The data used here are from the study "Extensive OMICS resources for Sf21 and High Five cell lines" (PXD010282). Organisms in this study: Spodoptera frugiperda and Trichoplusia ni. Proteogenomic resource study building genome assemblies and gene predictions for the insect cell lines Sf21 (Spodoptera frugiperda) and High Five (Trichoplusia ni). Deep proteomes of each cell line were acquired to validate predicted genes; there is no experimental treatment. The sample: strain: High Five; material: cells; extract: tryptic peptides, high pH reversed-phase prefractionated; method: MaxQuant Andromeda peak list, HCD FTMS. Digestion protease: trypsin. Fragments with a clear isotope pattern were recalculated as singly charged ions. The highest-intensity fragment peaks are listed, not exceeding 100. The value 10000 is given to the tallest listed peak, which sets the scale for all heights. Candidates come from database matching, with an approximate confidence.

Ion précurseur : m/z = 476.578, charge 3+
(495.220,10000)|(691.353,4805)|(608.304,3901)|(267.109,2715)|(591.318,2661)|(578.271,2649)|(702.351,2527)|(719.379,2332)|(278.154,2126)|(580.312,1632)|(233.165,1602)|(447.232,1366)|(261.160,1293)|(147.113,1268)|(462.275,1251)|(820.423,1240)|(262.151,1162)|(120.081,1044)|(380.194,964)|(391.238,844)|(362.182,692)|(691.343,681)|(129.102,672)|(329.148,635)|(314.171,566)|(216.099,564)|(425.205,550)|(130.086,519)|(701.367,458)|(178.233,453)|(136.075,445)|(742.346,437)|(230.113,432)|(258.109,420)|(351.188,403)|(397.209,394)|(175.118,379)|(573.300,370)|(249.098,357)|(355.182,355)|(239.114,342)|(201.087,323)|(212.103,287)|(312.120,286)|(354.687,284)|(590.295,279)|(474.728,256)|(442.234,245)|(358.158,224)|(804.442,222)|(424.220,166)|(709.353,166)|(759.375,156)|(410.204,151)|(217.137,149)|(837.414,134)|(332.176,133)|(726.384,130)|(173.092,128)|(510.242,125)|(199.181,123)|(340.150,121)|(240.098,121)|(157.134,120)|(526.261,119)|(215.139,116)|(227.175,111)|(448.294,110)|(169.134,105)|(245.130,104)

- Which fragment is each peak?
  147.113 -> y1, 278.154 -> y2, 391.238 -> y3, 462.275 -> y4, 591.318 -> y5, 719.379 -> y6, 820.423 -> y7, 267.109 -> b2, 380.194 -> b3, 495.220 -> b4, 608.304 -> b5, 709.353 -> b6, 355.182 -> b6^2+, 837.414 -> b7, 129.102 -> y1-H2O, 130.086 -> y1-NH3, 701.367 -> y6-H2O, 702.351 -> y6-NH3, 351.188 -> y6-H2O^2+, 249.098 -> b2-H2O, 362.182 -> b3-H2O, 590.295 -> b5-H2O, 691.343 -> b6-H2O, 410.204 -> b7-H2O^2+, 474.728 -> b8-H2O^2+, 510.242 -> b9-H2O^2+, 239.114 -> a2, 580.312 -> a5, 173.092 -> int(EA-CO), 201.087 -> int(EA), 212.103 -> int(TQ-H2O), 215.139 -> int(IT), 217.137 -> int(LM-CO), 230.113 -> int(TQ), 240.098 -> int(QE-H2O), 245.130 -> int(LM), 258.109 -> int(QE), 314.171 -> int(EAL), 329.148 -> int(QEA), 442.234 -> int(QEAL)

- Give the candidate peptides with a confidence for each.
    HELDITQEALMK, 99%

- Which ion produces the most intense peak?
  The ion at m/z 495.220 is b4, corresponding to the first 4 residues (HELD), charge 1+.

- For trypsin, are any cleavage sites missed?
  There are none.